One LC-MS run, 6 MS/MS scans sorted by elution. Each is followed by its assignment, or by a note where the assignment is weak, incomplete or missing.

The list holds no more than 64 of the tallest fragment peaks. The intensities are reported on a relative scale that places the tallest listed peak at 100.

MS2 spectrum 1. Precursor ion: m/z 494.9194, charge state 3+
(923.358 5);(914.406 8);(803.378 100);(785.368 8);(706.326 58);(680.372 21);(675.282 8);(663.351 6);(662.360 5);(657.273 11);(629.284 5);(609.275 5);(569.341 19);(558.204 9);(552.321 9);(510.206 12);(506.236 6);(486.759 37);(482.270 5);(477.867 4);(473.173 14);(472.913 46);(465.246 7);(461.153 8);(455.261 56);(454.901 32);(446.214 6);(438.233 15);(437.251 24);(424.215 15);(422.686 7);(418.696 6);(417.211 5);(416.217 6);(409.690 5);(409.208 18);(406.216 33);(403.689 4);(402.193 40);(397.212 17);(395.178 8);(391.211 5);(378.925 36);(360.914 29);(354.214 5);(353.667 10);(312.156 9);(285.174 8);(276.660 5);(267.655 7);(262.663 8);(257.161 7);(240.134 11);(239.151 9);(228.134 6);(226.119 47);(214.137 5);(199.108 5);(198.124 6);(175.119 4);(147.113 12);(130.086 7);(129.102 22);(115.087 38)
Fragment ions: {"147.113": "y1 +K", "395.178": "y3 +C[+45.9877]V", "510.206": "y4 +D", "609.275": "y5 +V", "706.326": "y6 +P", "353.667": "y6++", "803.378": "y7 +P", "402.193": "y7++", "257.161": "b2 +KQ", "354.214": "b3 +P", "455.261": "b4 +T", "228.134": "b4++", "276.660": "b5++ +P", "680.372": "b6 +Q", "129.102": "y1-H2O", "130.086": "y1-NH3", "785.368": "y7-H2O", "914.406": "y8-NH3", "506.236": "y9-NH3++", "239.151": "b2-H2O", "240.134": "b2-NH3", "437.251": "b4-H2O", "438.233": "b4-NH3", "267.655": "b5-H2O++", "662.360": "b6-H2O", "663.351": "b6-NH3", "198.124": "int(QP-CO)", "199.108": "int(PT)", "226.119": "int(QP)", "312.156": "int(PVD)", "409.208": "int(PPVD)", "461.153": "int(PVDC[+45.9877])", "558.204": "int(PPVDC[+45.9877])", "657.273": "int(PPVDC[+45.9877]V)"}
Best hit: KQPTPQPPVDC[+45.9877]VK
Assignment confidence: probable
Precursor neutral mass: 1481.736 Da

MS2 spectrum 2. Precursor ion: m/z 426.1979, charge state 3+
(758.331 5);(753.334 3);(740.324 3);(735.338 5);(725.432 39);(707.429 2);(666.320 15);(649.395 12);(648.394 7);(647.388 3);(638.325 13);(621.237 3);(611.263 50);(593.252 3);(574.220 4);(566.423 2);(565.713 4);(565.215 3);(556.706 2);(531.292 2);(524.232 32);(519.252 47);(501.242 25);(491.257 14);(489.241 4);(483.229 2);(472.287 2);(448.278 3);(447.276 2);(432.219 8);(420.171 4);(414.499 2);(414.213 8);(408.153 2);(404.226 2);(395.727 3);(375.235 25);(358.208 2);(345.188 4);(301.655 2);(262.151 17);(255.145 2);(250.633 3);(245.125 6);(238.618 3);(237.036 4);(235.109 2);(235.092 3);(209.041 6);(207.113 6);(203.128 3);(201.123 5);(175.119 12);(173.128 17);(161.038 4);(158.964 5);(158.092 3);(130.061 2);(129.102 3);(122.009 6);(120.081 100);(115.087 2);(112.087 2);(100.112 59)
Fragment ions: {"175.119": "y1 +R", "262.151": "y2 +S", "375.235": "y3 +L", "524.232": "y4 +C[+45.9877]", "611.263": "y5 +S", "758.331": "y6 +F", "345.188": "b3 +RST", "432.219": "b4 +S", "519.252": "b5 +S", "666.320": "b6 +F", "158.092": "y1-NH3", "245.125": "y2-NH3", "358.208": "y3-NH3", "593.252": "y5-H2O", "740.324": "y6-H2O", "414.213": "b4-H2O", "501.242": "b5-H2O", "735.338": "b7-H2O", "404.226": "a4", "491.257": "a5", "638.325": "a6", "173.128": "int(LS-CO)", "201.123": "int(LS)", "207.113": "int(SF-CO)", "209.041": "int(SC[+45.9877]-CO)", "235.109": "int(SF)", "237.036": "int(SC[+45.9877])", "112.087": "imm. R-NH3", "120.081": "imm. F"}
Best hit: RSTSSFSC[+45.9877]LSR
Assignment confidence: probable
Precursor neutral mass: 1275.572 Da

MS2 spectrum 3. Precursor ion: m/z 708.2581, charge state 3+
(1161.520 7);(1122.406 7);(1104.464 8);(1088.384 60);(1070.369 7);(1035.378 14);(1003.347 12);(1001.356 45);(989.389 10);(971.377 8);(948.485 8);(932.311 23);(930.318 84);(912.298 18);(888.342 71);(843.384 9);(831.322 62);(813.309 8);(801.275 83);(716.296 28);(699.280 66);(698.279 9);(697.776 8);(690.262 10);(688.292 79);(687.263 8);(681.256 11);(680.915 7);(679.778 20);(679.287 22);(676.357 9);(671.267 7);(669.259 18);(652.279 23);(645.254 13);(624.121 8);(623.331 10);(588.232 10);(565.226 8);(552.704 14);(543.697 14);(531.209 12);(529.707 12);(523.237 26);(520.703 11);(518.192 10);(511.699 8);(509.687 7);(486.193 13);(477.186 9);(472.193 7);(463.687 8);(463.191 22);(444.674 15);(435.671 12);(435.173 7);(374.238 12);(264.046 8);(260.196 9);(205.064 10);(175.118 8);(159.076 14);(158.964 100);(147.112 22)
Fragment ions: {"147.112": "y1 +K", "260.196": "y2 +I", "374.238": "y3 +N", "523.237": "y4 +C[+45.9877]", "652.279": "y5 +E", "801.275": "y6 +C[+45.9877]", "930.318": "y7 +E", "1001.356": "y8 +A", "1088.384": "y9 +S", "531.209": "b5", "588.232": "b6 +G", "645.254": "b7 +G", "716.296": "b8 +A", "831.322": "b9 +D", "888.342": "b10 +G", "444.674": "b10++", "1035.378": "b11 +M[+15.9949]", "518.192": "b11++", "1122.406": "b12 +S", "912.298": "y7-H2O", "1070.369": "y9-H2O", "698.279": "b8-H2O", "813.309": "b9-H2O", "435.671": "b10-H2O++", "971.377": "b11-CH4SO", "552.704": "b12-H2O++", "159.076": "int(SA)", "205.064": "int(GM[+15.9949])", "264.046": "int(C[+45.9877]N)"}
Best hit: GSDRDGGADGM[+15.9949]SAEC[+45.9877]EC[+45.9877]NIK
Assignment confidence: probable
Precursor neutral mass: 2121.752 Da

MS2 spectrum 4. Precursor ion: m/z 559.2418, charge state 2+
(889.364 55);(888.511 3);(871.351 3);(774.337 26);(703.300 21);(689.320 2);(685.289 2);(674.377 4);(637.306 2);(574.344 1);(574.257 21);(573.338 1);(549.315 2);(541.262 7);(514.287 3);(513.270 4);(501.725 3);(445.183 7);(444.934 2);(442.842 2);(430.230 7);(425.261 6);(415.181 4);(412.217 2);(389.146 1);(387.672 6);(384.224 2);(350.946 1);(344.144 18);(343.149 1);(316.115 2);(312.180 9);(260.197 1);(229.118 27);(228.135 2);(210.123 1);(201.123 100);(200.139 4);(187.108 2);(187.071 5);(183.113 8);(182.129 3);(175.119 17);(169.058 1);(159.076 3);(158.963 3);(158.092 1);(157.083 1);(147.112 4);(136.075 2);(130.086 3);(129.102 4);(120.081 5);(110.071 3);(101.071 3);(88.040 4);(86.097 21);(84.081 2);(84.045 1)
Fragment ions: {"175.119": "y1 +R", "312.180": "y2 +H", "425.261": "y3 +L", "574.257": "y4 +C[+45.9877]", "703.300": "y5 +E", "774.337": "y6 +A", "387.672": "y6++", "889.364": "y7 +D", "445.183": "y7++", "501.725": "y8++ +L", "229.118": "b2 +DL", "344.144": "b3 +D", "415.181": "b4 +A", "158.092": "y1-NH3", "685.289": "y5-H2O", "343.149": "y5-H2O++", "871.351": "y7-H2O", "88.040": "a1", "201.123": "a2", "159.076": "int(DA-CO)", "187.071": "int(DA)", "316.115": "int(DAE)", "84.045": "imm. E-H2O", "86.097": "imm. L/I", "110.071": "imm. H"}
Best hit: DLDAEC[+45.9877]LHR
Assignment confidence: probable
Precursor neutral mass: 1116.469 Da

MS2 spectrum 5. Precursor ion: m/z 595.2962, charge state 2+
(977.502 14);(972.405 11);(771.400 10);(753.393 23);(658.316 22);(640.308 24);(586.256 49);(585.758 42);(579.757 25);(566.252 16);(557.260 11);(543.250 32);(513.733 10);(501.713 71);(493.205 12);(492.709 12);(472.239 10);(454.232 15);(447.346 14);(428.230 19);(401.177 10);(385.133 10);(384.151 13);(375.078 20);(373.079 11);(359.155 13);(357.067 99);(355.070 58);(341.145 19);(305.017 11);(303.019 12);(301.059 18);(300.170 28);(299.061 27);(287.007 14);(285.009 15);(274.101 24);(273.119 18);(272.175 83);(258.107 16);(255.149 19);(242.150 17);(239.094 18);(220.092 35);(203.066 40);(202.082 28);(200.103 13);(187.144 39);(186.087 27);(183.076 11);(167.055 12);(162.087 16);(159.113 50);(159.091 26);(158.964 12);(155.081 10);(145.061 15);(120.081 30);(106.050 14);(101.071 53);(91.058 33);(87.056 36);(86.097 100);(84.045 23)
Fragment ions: {"106.050": "y1 +S", "220.092": "y2 +N", "300.170": "b2 +WI", "428.230": "b3 +Q", "658.316": "b5 +ET", "771.400": "b6 +I", "202.082": "y2-H2O", "203.066": "y2-NH3", "273.119": "y3-H2O", "274.101": "y3-NH3", "401.177": "y4-H2O", "640.308": "b5-H2O", "753.393": "b6-H2O", "272.175": "a2", "341.145": "int(QET-H2O)", "359.155": "int(QET)", "472.239": "int(IQET)", "84.045": "imm. E-H2O", "86.097": "imm. L/I", "87.056": "imm. N", "101.071": "imm. Q", "159.091": "imm. W"}
Best hit: WIQETIQANS
Assignment confidence: secure
Error: +0.3 ppm
Precursor neutral mass: 1188.578 Da

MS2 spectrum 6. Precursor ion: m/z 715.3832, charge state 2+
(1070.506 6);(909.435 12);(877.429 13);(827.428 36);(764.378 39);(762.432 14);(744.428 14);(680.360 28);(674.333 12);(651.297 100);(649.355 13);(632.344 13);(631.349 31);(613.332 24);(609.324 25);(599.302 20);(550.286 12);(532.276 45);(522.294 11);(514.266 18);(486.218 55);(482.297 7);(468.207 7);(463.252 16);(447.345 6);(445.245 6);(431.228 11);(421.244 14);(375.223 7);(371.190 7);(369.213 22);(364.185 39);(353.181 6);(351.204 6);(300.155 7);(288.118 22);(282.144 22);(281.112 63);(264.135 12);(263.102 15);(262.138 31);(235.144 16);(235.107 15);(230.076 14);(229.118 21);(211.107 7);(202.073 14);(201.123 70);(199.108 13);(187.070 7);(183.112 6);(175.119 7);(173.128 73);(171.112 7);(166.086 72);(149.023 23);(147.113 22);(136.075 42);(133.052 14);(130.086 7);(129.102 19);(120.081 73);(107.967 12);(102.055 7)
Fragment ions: nothing assigned
Best hit: no reliable match
Precursor neutral mass: 1428.752 Da

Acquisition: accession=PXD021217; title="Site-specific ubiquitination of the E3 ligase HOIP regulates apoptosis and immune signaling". organism=Homo sapiens. Linear TUBE pulldown from HEK293T lysates, SDS-PAGE with silver staining, HOIP band and above excised, in-gel trypsin digestion; nanoLC C18 1 h gradient on Q Exactive Plus, data-dependent top12 HCD. Sample conditions: strain: HEK293T; material: cells; extract: GST-linear TUBE pulldown, in-gel tryptic digest. Protease: trypsin. Tandem mass spectra were obtained by HCD.